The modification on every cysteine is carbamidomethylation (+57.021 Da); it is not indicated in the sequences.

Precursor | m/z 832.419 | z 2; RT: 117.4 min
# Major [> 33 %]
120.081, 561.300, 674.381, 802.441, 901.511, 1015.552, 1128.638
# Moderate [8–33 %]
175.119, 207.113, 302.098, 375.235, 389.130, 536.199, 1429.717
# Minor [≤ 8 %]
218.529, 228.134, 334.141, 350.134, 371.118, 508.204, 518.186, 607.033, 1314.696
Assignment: FSDGEINVQIGESIR
Reliability: very high, 99%
Chemical formula: C71H114N20O26
Bond coverage: 10 of 14
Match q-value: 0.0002
Neutral mass: 1662.823 Da
Identified fragments:
imm(F)	120.08
y1	175.12
a2	207.11
IN internal	228.13
DGE internal	302.10
b3	350.13
y3	375.24
SDGE internal	389.13
a5	508.20
b5-18	518.19
b5	536.20
y5	561.30
y6	674.38
y7	802.44
y8	901.51
y9	1015.55
y10	1128.64
y12	1314.70
y13	1429.72

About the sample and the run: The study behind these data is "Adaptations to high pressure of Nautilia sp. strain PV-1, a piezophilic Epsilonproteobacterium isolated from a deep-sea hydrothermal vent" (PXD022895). The biological material was derived from Nautilia sp. PV-1. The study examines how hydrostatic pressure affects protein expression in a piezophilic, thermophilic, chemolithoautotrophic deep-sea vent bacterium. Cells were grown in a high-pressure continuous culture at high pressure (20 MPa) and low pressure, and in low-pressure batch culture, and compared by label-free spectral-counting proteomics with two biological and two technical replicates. Sample conditions: strain: PV-1; material: cells; genome: NZ_CP026530. The proteins were cleaved with trypsin. MS/MS acquired on Q Exactive HF.